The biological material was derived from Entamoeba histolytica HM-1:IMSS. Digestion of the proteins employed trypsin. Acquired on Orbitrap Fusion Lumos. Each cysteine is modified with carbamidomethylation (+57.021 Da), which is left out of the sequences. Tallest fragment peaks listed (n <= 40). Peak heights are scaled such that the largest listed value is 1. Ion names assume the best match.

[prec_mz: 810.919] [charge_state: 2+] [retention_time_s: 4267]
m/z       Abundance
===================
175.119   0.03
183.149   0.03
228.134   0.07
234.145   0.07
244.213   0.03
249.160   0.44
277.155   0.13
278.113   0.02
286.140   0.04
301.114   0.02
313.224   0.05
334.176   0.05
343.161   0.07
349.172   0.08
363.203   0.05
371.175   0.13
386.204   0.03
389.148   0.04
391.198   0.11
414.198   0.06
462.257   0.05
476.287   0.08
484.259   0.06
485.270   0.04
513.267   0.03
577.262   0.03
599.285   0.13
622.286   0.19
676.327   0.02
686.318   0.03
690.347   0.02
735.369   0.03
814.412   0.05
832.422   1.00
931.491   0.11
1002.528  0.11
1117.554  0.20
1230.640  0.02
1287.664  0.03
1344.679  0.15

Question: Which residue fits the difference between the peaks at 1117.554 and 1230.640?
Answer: It works out to 113.086, which fits leucine or isoleucine (L/I) (residue mass 113.084).

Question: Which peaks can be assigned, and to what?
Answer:
mz,ion
234.15,y2
349.17,y3
462.26,y4
622.29,y5
735.37,y6
832.42,y7
931.49,y8
1002.53,y9
1117.55,y10
1230.64,y11
1287.66,y12
1344.68,y13
277.16,b2
334.18,b3
391.20,b4
690.35,b7
814.41,y7-H2O
249.16,a2
363.20,a4
228.13,LGG internal
286.14,GID internal
343.16,GGID internal
371.18,PIC internal
389.15,CID internal
484.26,PICI internal
599.29,PICID internal
686.32,PICIDS internal

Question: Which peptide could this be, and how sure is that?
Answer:
1. YLGGIDAVPICIDSK: firm

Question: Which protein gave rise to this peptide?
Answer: Malic enzyme, putative (EHI_044970, A0A8U0WNY6), residues 126 to 140 (shared; other genes: 1).

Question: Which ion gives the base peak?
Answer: m/z 832.422 is due to y7, that is, the last 7 residues (PICIDSK), charge 1+.

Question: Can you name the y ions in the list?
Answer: y2, y3, y4, y5, y6, y7, y8, y9, y10, y11, y12 and y13.